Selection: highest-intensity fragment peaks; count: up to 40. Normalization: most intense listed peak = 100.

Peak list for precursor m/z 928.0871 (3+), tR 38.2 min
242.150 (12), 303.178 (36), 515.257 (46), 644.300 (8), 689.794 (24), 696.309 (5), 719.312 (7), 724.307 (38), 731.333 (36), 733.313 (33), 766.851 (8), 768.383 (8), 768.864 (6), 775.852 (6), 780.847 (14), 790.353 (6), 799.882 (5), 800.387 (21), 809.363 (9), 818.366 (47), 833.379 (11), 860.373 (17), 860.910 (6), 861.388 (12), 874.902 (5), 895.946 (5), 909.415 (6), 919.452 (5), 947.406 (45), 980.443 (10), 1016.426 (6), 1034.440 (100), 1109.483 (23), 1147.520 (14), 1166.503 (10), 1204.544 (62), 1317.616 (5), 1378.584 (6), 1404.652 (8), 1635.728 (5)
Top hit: VAAAMDHHFEGPDSLGISSESEPDAGR
Probability: 0.99
Molecular formula: C116H176N34O44S
Monoisotopic mass: 2781.2300 Da
Matched intensity: 87%
Cleavages seen: 17 of 26
Organism: Frankia alni
Neutral mass: 2781.239 Da
Ion assignments:
303.18 y3+ +AGR
515.26 y5+ +PD
644.30 y6+ +E
731.33 y7+ +S
860.37 y8+ +E
947.41 y9+ +S
1034.44 y10+ +S
1147.52 y11+ +I
1204.54 y12+ +G
1317.62 y13+ +L
1404.65 y14+ +S
242.15 b3+ +VAA
696.31 b7+
833.38 b8+ +H
980.44 b9+ +F
1109.48 b10+ +E
1166.50 b11+ +G
1378.58 b13+ +PD
689.79 b13++
733.31 b14++ +S
1635.73 b16+ +LG
818.37 b16++
874.90 b17++ +I
1016.43 y10-H2O+
724.31 b14-H2O++
780.85 b15-H2O++
809.36 b16-H2O++
909.42 b18-H2O++

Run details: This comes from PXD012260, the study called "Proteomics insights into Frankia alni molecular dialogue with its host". Sample source (organism): Frankia alni ACN14a. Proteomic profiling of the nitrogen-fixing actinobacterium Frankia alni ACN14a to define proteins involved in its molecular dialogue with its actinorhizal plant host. Sample details: strain: ACN14a. The proteins underwent trypsin digestion. Data acquired on Q Exactive.